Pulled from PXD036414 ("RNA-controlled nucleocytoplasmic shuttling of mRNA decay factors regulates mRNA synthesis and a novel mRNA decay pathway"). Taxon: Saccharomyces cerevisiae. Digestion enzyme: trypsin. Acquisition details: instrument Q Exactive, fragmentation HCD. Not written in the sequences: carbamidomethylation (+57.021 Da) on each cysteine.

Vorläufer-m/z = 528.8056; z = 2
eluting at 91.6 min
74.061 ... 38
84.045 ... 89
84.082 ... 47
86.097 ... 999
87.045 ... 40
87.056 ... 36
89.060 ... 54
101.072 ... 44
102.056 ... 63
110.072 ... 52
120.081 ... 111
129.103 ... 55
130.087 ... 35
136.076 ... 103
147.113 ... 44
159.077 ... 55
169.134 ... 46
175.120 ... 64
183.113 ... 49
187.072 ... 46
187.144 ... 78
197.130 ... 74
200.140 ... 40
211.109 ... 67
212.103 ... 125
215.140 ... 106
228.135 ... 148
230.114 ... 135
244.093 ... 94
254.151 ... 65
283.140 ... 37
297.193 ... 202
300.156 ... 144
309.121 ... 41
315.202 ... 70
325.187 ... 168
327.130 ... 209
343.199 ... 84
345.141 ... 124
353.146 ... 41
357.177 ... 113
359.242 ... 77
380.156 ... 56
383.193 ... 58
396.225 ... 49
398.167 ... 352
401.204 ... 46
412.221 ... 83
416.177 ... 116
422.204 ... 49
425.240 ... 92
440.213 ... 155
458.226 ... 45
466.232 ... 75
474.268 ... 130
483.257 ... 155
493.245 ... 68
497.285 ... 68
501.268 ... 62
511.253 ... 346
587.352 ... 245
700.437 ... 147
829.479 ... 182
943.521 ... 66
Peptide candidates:
  LNELLDAIR, probability 99%
Mods: none
Elemental formula: C46H81N13O15
Precursor error: -0.8 ppm
Matched intensity: 38%
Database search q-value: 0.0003
Species: Saccharomyces cerevisiae
Measured neutral mass: 1055.597 Da
Annotation:
74.061 ... 38 = unknown
84.045 ... 89 = imm. E-H2O
84.082 ... 47 = unknown
86.097 ... 999 = imm. L/I
87.045 ... 40 = unknown
87.056 ... 36 = imm. N
89.060 ... 54 = unknown
101.072 ... 44 = unknown
102.056 ... 63 = imm. E
110.072 ... 52 = unknown
120.081 ... 111 = unknown
129.103 ... 55 = unknown
130.087 ... 35 = unknown
136.076 ... 103 = unknown
147.113 ... 44 = unknown
159.077 ... 55 = unknown
169.134 ... 46 = unknown
175.120 ... 64 = y1
183.113 ... 49 = unknown
187.072 ... 46 = unknown
187.144 ... 78 = unknown
197.130 ... 74 = unknown
200.140 ... 40 = a2
211.109 ... 67 = b2-NH3
212.103 ... 125 = unknown
215.140 ... 106 = unknown
228.135 ... 148 = b2
230.114 ... 135 = unknown
244.093 ... 94 = unknown
254.151 ... 65 = unknown
283.140 ... 37 = unknown
297.193 ... 202 = unknown
300.156 ... 144 = internal LDA
309.121 ... 41 = unknown
315.202 ... 70 = unknown
325.187 ... 168 = unknown
327.130 ... 209 = unknown
343.199 ... 84 = unknown
345.141 ... 124 = unknown
353.146 ... 41 = unknown
357.177 ... 113 = b3
359.242 ... 77 = y3
380.156 ... 56 = unknown
383.193 ... 58 = unknown
396.225 ... 49 = unknown
398.167 ... 352 = unknown
401.204 ... 46 = unknown
412.221 ... 83 = unknown
416.177 ... 116 = unknown
422.204 ... 49 = unknown
425.240 ... 92 = unknown
440.213 ... 155 = unknown
458.226 ... 45 = unknown
466.232 ... 75 = unknown
474.268 ... 130 = y4
483.257 ... 155 = unknown
493.245 ... 68 = unknown
497.285 ... 68 = unknown
501.268 ... 62 = unknown
511.253 ... 346 = unknown
587.352 ... 245 = y5
700.437 ... 147 = y6
829.479 ... 182 = y7
943.521 ... 66 = y8